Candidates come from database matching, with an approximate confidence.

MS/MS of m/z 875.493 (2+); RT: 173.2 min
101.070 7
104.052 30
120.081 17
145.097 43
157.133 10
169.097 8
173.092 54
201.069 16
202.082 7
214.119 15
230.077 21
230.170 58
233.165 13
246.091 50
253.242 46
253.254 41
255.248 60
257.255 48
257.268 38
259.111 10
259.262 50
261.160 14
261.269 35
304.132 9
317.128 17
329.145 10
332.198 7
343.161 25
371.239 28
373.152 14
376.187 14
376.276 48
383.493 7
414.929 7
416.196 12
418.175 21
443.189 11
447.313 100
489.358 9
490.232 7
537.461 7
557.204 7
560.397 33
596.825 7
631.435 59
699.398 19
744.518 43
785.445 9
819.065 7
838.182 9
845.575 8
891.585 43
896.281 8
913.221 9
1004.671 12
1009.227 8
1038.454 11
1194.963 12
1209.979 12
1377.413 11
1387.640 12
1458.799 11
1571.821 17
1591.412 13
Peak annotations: y1 +K[TMT6plex] (376.276), y2 +A (447.313), y3 +I (560.397), y4 +A (631.435), y5 +L (744.518), y6 +F (891.585), y7 +I (1004.671), b2 +TA (173.092), b3 +M (304.132), b4 +N (418.175), a2 (145.097), int(AMN) (317.128), int(VND) (329.145), int(FLA) (332.198), int(NDI) (343.161), int(DIF) (376.187), int(AMNV) (416.196), int(NVND) (443.189), int(NDIF) (490.232), M immonium (104.052), F immonium (120.081), tag ion (230.170)
Best candidate: TAMNVNDIFLAIAK[TMT6plex]
Chance of being right: 99%
Formula: C76[13C]4H133N18[15N]O22S; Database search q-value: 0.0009; Neutral mass: 1748.971 Da; Residues the ladder does not order: T1-A2, V5-D7

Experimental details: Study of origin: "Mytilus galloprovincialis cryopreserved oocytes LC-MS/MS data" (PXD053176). The sample analysed here came from Mytilus galloprovincialis. The sample: material: oocytes; multiplexed conditions: seawater control, DMSO 1.5 M, ethylene glycol 1.5 M, each cryoprotectant with flash freezing or monitored slow freezing; fraction: 6. Digest: trypsin. For these measurements the instrument was LTQ Orbitrap Elite.